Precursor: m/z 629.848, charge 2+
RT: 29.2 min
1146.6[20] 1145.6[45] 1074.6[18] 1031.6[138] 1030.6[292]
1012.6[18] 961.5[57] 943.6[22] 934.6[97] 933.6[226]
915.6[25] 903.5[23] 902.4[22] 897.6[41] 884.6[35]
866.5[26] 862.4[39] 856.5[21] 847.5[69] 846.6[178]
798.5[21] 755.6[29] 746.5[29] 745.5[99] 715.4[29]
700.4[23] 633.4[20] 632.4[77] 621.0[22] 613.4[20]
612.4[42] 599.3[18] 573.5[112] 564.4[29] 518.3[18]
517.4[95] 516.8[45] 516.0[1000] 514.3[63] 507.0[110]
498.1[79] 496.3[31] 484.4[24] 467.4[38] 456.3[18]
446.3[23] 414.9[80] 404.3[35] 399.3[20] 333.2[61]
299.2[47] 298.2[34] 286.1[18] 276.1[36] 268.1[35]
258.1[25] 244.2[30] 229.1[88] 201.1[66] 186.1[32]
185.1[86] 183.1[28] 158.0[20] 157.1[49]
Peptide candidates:
1. IDPSTLDLKEK - confident, 99%
Molecular formula: C55H95N13O20
Matched intensity: 72%
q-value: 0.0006
Neutral mass: 1257.681 Da
Stretches of unproven order: E10-K11
Peak annotations:
a(2)+ 201.1
b(2)+ 229.1
y(2)-H2O+ 258.1
y(2)+ 276.1
a(3)+ 298.2
y(3)+ 404.3
y(8)++ 467.4
b(5)-H2O+ 496.3
y(9)-H2O++ 507.0
b(5)+ 514.3
y(9)++ 516.0
y(4)+ 517.4
y(4)+ isotope 518.3
y(10)++ 573.5
p-H2O++ 621.0
y(5)+ 632.4
y(5)+ isotope 633.4
y(6)+ 745.5
y(6)+ isotope 746.5
y(7)+ 846.6
y(7)+ isotope 847.5
y(8)-H2O+ 915.6
y(8)+ 933.6
y(8)+ isotope 934.6
y(9)-H2O+ 1012.6
y(9)+ 1030.6
y(9)+ isotope 1031.6
y(10)+ 1145.6
y(10)+ isotope 1146.6

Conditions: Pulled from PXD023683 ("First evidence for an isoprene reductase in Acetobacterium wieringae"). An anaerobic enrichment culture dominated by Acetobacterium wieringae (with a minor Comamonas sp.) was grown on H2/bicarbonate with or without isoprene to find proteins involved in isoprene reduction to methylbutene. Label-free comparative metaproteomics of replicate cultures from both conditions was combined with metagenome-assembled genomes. Conditions of this sample: organism: enrichment culture (Acetobacterium wieringae and Comamonas sp.); material: cells; medium: H2/bicarbonate minimal medium; treatment: isoprene; time: 10 days. Proteolytic enzyme: trypsin. Mass spectrometer: Orbitrap Fusion Lumos. Fragmentation method: HCD. Fragment m/z values are accurate only to about 0.5.